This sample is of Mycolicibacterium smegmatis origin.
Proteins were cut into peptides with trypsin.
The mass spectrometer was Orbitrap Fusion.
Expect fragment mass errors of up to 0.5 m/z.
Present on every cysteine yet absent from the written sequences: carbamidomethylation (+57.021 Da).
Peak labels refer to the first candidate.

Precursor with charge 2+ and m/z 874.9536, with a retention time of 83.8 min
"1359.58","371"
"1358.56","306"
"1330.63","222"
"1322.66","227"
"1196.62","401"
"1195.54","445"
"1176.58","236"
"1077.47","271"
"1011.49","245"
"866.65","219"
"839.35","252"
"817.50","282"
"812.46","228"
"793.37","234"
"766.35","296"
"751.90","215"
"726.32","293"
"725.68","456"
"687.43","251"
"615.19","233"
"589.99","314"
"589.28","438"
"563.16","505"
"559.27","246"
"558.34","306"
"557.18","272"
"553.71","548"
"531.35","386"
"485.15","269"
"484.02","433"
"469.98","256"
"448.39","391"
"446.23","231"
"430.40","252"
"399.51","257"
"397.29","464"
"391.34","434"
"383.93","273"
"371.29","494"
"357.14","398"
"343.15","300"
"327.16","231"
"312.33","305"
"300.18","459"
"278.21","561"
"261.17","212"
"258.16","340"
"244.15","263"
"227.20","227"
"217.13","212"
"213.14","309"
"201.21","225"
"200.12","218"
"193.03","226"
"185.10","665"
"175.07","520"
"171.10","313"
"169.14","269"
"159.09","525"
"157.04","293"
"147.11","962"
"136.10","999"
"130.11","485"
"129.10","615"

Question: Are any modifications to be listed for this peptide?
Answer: The answer is no.

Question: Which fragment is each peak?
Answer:
147.11: y1 +K
278.21: y2 +M
391.34: y3 +L
817.50: y16²⁺
766.35: b8
383.93: b8²⁺
448.39: b9²⁺ +E
484.02: b10²⁺ +A
1195.54: b13 +ASA
1358.56: b14 +Y
129.10: y1-H2O
261.17: y2-NH3
1176.58: y11-NH3
244.15: a2
136.10: Imm-Y
1196.62: b13+i

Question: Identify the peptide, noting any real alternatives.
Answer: DRGIGGPIEAASAYLMK [high, 99%]